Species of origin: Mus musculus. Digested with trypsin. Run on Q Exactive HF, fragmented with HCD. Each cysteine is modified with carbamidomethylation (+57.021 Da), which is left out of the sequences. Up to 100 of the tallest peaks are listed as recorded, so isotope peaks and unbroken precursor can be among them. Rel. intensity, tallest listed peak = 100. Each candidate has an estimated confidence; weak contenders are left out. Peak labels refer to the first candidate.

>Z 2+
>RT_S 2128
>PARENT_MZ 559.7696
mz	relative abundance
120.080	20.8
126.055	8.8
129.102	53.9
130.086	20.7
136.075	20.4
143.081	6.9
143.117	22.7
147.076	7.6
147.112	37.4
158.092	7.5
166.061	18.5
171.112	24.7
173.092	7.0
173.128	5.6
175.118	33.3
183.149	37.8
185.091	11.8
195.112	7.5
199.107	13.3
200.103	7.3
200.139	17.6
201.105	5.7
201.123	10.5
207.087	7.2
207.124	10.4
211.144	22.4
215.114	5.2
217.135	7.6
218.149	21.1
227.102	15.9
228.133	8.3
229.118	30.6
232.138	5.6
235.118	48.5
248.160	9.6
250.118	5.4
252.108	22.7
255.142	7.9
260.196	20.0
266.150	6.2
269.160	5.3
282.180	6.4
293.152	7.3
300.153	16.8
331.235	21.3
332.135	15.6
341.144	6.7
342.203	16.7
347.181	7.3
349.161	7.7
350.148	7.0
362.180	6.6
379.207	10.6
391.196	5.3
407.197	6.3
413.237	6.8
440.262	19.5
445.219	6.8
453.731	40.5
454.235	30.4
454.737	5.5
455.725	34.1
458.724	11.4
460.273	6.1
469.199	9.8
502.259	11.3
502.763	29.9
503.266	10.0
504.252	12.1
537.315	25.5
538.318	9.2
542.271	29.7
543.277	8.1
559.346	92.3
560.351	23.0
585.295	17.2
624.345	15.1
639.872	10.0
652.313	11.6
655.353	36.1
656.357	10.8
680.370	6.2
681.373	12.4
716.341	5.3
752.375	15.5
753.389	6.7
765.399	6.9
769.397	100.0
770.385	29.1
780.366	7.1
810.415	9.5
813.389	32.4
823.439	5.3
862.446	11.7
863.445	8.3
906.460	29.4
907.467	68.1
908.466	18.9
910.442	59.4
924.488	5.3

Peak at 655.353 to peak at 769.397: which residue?
Measured gap 114.044 versus residue mass 114.043: a match to asparagine (N).

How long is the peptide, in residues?
Peptide length = 9 residues.

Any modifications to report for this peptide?
No, none to report.

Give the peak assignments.
y1 (175.118); y2 (232.138); y3 (379.207); y4 (542.271); y5 (655.353); y6 (769.397); y7 (906.460); y7++ (453.731); y8++ (502.259); b3 (350.148); y1-NH3 (158.092); y2-NH3 (215.114); y3-NH3 (362.180); y6-NH3 (752.375); y7-NH3++ (445.219); b3-H2O (332.135); a2 (185.091); internal-PHN (349.161); internal-NIY (391.196); immonium F (120.080); immonium Y (136.075); y7++ iso1 (454.235); y7++ iso2 (454.737); y4 iso1 (543.277); y5 iso1 (656.357)

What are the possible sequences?
DPHNIYFGR
Assignment confidence: 99%

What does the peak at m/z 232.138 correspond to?
The ion at m/z 232.138 is y2, corresponding to the last 2 residues (GR), charge 1+.

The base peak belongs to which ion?
mz=769.397; ion=y6; description=the last 6 residues (NIYFGR), charge 1+

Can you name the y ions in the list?
y1, y2, y3, y4, y5, y6, y7 and y8.